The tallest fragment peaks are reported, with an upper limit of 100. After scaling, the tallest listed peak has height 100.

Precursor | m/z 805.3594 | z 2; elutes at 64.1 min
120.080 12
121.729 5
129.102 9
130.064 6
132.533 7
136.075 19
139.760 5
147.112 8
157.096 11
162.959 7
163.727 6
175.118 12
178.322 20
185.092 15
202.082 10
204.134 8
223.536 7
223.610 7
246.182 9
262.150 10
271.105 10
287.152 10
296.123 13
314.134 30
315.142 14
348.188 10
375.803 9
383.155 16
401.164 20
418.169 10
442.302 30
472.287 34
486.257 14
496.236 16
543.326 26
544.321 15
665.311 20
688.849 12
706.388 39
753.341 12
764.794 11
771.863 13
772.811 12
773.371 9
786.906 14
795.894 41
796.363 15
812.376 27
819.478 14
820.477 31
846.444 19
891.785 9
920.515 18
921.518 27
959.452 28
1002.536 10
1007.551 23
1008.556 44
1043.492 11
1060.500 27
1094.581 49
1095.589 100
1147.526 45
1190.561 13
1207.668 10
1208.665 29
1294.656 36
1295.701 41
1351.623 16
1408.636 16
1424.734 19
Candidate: SNGGFSTFFSETGSGK (0.99)
Mods: none | Monoisotopic mass: 1608.7056 Da | Mass error: -0.8 ppm | Explained intensity: 20% | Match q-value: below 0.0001 | Precursor neutral mass: 1608.704 Da
Identified fragments: y1 = 147.11 | y2 = 204.13 | y4 = 348.19 | y7 = 665.31 | y8 = 812.38 | y9 = 959.45 | y10 = 1060.50 | y11 = 1147.53 | y13 = 1351.62 | y14 = 1408.64 | b2 = 202.08 | y1-H2O = 129.10 | y15-NH3²⁺ = 753.34 | parent-H2O²⁺ = 796.36 | immonium F = 120.08

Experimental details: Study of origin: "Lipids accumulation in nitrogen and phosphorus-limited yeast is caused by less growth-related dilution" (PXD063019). The study's record names Yarrowia lipolytica and Rhodotorula toruloides. Experimental condition: strain: IFO0880; material: cells; method: label-free data-dependent acquisition, Orbitrap Fusion Lumos. Peptides were generated by digestion with trypsin. Peptide fragmentation: HCD.